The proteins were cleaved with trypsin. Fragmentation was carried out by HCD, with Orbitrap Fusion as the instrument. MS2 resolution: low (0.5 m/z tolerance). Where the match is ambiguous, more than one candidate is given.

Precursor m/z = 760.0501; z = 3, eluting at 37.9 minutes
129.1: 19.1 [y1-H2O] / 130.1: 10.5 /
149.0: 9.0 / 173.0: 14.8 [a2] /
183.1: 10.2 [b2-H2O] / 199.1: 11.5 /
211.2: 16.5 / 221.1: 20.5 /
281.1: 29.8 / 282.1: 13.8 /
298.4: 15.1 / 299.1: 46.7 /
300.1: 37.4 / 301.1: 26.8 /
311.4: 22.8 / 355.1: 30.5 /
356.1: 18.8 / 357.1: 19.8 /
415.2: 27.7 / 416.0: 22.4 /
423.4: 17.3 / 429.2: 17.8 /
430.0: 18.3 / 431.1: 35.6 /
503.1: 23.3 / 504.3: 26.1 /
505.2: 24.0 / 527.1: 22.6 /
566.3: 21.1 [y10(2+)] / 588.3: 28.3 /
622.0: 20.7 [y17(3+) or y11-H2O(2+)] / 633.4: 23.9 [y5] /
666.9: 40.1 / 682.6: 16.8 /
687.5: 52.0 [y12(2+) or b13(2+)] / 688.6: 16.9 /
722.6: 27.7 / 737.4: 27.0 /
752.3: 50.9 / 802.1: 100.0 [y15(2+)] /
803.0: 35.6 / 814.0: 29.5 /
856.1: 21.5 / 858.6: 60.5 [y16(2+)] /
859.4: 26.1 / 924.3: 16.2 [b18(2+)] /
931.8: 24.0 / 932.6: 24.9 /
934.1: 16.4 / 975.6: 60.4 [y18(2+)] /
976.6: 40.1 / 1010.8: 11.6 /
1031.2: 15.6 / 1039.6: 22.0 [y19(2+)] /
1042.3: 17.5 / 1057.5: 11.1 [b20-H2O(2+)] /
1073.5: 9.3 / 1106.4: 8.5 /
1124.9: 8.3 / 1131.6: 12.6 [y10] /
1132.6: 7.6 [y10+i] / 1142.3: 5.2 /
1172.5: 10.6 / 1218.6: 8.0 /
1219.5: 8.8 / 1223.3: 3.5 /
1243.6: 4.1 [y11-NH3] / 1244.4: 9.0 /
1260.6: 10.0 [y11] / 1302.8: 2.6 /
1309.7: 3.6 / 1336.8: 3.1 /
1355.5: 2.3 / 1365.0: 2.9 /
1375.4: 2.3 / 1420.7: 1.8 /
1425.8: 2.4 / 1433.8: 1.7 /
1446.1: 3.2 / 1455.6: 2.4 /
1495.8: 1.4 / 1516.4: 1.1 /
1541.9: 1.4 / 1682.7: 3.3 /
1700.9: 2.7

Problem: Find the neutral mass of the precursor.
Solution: Subtract 1.00728 from the m/z and multiply the result by 3: 2277.128 Da.

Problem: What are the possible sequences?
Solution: EAQSFISAAIEPESGKSNERK (firm)

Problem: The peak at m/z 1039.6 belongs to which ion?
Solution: The signal at m/z 1039.6 is annotated y19(2+): the last 19 residues (QSFISAAIEPESGKSNERK), charge 2+.

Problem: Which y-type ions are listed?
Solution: y5, y10, y11, y15, y16, y18 and y19.

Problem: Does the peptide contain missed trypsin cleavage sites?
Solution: 2 missed, following K16 and R20.

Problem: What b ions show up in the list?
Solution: b18.